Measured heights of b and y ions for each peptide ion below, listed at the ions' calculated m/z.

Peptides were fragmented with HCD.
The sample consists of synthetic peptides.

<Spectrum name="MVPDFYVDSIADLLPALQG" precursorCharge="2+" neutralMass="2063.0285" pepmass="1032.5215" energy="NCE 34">
<masses>204.098 231.116 317.182 388.219 485.272 598.356 753.328 1054.455</masses>
<heights>62.6 12.7 44.0 7.4 100.0 12.3 14.0 10.3</heights>
<ion>"y2" "b2" "y3" "y4" "y5" "y6" "b6" "b9"</ion>
</Spectrum>

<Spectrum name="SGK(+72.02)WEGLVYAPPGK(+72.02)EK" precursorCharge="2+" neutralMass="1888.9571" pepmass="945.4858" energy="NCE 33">
<masses>145.061 147.113 276.155 345.177 476.271 531.256 533.293 582.290 630.346 660.299 717.320 727.398 798.436 830.404 929.473 961.499 1060.567 1092.536 1163.573 1173.651 1230.673 1359.715 1545.795</masses>
<heights>0.5 2.6 1.5 30.5 1.6 4.9 3.5 1.2 13.4 4.4 2.7 100.0 17.2 4.5 2.6 14.9 9.8 1.4 1.2 1.8 15.6 3.9 1.7</heights>
<ion>"b2" "y1" "y2" "b3" "y3" "b4" "y4" "b10++" "y5" "b5" "b6" "y6" "y7" "b7" "b8" "y8" "y9" "b9" "b10" "y10" "y11" "y12" "y13"</ion>
</Spectrum>

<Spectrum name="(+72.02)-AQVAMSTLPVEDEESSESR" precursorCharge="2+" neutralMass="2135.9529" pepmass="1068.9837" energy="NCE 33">
<masses>175.119 478.226 565.258 938.370 1067.412 1263.534 1376.618 1477.665 1564.697</masses>
<heights>15.6 4.2 11.3 9.6 8.0 100.0 18.3 6.6 9.8</heights>
<ion>"y1" "y4" "y5" "y8" "y9" "y11" "y12" "y13" "y14"</ion>
</Spectrum>

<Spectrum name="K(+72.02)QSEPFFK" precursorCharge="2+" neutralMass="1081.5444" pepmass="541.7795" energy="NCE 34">
<masses>147.113 294.181 329.182 416.214 441.250 538.302 545.257 642.309 667.345 754.377 789.378 882.436</masses>
<heights>28.4 47.7 38.4 11.6 9.8 100.0 12.0 2.7 6.5 82.3 6.5 23.3</heights>
<ion>"y1" "y2" "b2" "b3" "y3" "y4" "b4" "b5" "y5" "y6" "b6" "y7"</ion>
</Spectrum>

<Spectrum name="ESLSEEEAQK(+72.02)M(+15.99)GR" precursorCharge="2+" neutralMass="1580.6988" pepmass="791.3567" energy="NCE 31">
<masses>175.119 217.082 232.140 330.166 379.176 417.198 546.241 579.292 583.261 675.283 683.319 707.350 778.388 907.430 1036.473 1165.515 1252.547 1365.631</masses>
<heights>100.0 21.2 11.4 32.6 22.8 52.3 64.8 13.0 1.7 0.8 6.4 19.4 35.1 26.7 21.6 14.8 22.9 1.5</heights>
<ion>"y1" "b2" "y2" "b3" "y3" "b4" "b5" "y4" "y9++" "b6" "y11++" "y5" "y6" "y7" "y8" "y9" "y10" "y11"</ion>
</Spectrum>

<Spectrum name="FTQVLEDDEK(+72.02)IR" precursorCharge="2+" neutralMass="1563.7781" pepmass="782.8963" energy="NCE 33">
<masses>175.119 249.123 288.203 377.182 476.250 488.319 589.334 617.362 732.389 847.416 976.458 1089.542 1188.611 1316.669 1417.717</masses>
<heights>19.7 7.6 8.7 20.2 9.7 7.5 1.6 16.4 21.1 32.0 68.3 100.0 47.4 9.4 2.5</heights>
<ion>"y1" "b2" "y2" "b3" "b4" "y3" "b5" "y4" "y5" "y6" "y7" "y8" "y9" "y10" "y11"</ion>
</Spectrum>

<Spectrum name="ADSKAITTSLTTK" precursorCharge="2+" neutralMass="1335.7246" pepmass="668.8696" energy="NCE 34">
<masses>147.113 248.160 349.208 438.227 462.292 549.324 650.372 751.420 864.504 935.541</masses>
<heights>17.4 12.7 26.9 2.2 9.2 18.7 26.1 93.4 87.7 100.0</heights>
<ion>"y1" "y2" "y3" "b9++" "y4" "y5" "y6" "y7" "y8" "y9"</ion>
</Spectrum>

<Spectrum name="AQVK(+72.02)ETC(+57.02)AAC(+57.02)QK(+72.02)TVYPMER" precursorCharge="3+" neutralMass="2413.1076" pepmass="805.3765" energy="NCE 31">
<masses>175.119 200.103 218.105 266.631 299.171 304.162 348.163 435.202 499.287 532.255 596.260 628.330 660.290 695.318 729.378 760.348 794.387 889.408 895.434 958.421 960.445 990.464 1058.479 1095.550 1191.513 1223.609</masses>
<heights>87.7 83.5 1.6 0.7 31.5 6.7 18.8 6.1 30.6 100.0 3.8 15.7 4.1 79.9 3.3 1.5 28.4 3.8 48.1 2.9 4.5 1.3 1.8 7.3 2.1 1.3</heights>
<ion>"y1" "b2" "y3++" "y4++" "b3" "y2" "y5++" "y3" "b4" "y4" "b10++" "b5" "b11++" "y5" "b6" "b12++" "y6" "b7" "y7" "y15++" "b8" "b16++" "y16++" "y8" "b10" "y9"</ion>
</Spectrum>

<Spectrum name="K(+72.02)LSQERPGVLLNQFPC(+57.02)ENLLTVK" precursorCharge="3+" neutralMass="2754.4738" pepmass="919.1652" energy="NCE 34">
<masses>147.113 201.123 246.181 314.207 347.229 401.239 460.313 484.762 529.298 534.296 573.397 590.838 647.380 687.440 704.401 768.431 814.442 816.483 976.513 1067.584 1180.668 1293.753 1407.795 1535.854 1682.922</masses>
<heights>53.8 23.1 23.5 66.8 50.8 32.3 30.4 15.2 10.6 64.7 11.2 91.6 12.9 28.2 34.9 40.8 59.5 28.0 100.0 71.8 70.3 56.0 39.8 30.2 24.5</heights>
<ion>"y1" "b3++" "y2" "b2" "y3" "b3" "y4" "b8++" "b4" "b9++" "y5" "b10++" "b11++" "y6" "b12++" "b13++" "b6" "y7" "y8" "b9" "b10" "b11" "b12" "b13" "b14"</ion>
</Spectrum>

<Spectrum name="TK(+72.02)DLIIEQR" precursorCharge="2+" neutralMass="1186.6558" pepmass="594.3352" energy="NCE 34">
<masses>175.119 302.171 303.178 417.198 432.220 530.282 543.811 545.304 643.366 658.388 771.472 886.499 1086.615</masses>
<heights>24.5 19.4 23.2 32.3 11.7 7.4 1.1 30.9 1.4 29.5 32.9 100.0 4.7</heights>
<ion>"y1" "b2" "y2" "b3" "y3" "b4" "y8++" "y4" "b5" "y5" "y6" "y7" "y8"</ion>
</Spectrum>